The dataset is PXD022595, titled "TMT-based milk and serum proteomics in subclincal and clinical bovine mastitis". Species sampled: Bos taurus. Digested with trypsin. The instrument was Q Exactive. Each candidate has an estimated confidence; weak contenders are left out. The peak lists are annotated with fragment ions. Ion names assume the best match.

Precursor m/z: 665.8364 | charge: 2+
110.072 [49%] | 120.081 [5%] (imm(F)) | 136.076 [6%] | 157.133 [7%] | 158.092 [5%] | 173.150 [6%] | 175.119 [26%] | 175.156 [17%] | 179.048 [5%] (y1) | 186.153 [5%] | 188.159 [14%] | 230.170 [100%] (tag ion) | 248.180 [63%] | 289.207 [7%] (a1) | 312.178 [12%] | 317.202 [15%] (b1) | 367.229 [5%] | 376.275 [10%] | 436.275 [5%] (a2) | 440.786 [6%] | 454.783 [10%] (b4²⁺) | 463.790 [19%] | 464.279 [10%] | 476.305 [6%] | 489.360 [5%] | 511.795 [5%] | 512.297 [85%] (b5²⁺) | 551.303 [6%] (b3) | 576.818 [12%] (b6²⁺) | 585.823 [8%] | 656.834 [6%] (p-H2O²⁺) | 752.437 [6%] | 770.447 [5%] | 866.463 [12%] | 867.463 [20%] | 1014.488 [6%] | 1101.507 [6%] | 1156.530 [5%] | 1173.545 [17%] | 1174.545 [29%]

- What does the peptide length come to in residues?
  7 residues long.

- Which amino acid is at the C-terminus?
  The residue is cysteine (C).

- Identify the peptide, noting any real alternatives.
  (tmt)-SFSK(tmt)N(deam)EC(cam) 0.99

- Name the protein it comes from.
  IGK protein (IGK, Q05B55), residues 234 to 240; it is shared, with other genes numbering 1.

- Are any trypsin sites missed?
  1 missed: after K4.

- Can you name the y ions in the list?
  y1.

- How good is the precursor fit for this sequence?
  Since the calculated m/z is 665.8393, the error works out to -4.4 ppm.